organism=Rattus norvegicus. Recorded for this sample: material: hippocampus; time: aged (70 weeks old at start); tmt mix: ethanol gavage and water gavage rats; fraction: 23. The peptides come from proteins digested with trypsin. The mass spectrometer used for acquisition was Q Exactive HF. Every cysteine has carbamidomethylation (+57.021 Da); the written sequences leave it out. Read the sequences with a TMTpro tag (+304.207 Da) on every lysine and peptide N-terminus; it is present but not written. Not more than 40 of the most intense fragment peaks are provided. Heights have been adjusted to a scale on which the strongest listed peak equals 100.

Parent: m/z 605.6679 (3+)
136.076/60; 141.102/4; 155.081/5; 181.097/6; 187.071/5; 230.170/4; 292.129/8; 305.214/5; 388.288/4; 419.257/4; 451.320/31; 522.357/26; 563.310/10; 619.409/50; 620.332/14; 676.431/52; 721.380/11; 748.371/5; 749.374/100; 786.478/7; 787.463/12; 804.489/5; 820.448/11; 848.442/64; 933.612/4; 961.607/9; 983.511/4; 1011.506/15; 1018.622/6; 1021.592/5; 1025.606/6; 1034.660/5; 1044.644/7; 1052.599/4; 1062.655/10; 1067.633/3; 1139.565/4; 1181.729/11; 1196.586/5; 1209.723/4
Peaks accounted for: 136.076 -> immonium Y, 155.081 -> internal GP, 187.071 -> internal GE, 292.129 -> internal YQ, 305.214 -> whole tag, 419.257 -> b1, 451.320 -> y1, 522.357 -> y2, 563.310 -> b3, 619.409 -> y3, 620.332 -> b4, 676.431 -> y4, 721.380 -> a5, 749.374 -> b5, 787.463 -> y5-17, 804.489 -> y5, 820.448 -> a6, 848.442 -> b6, 983.511 -> a7, 1011.506 -> b7, 1139.565 -> b8, 1196.586 -> b9
Match: NGSGEVYQGPAK (99%)
Modified residues: only the fixed ones
Molecular formula: C67[13C]14H129N17[15N]4O25
Theoretical neutral mass: 1813.9820 Da
Mass error: -0.0 ppm
Intensity explained: 83%
Protein: Peroxisomal multifunctional enzyme type 2 (Hsd17b4, P97852)
Protein positions: 669-680
Species: Rattus norvegicus
Measured neutral mass: 1813.982 Da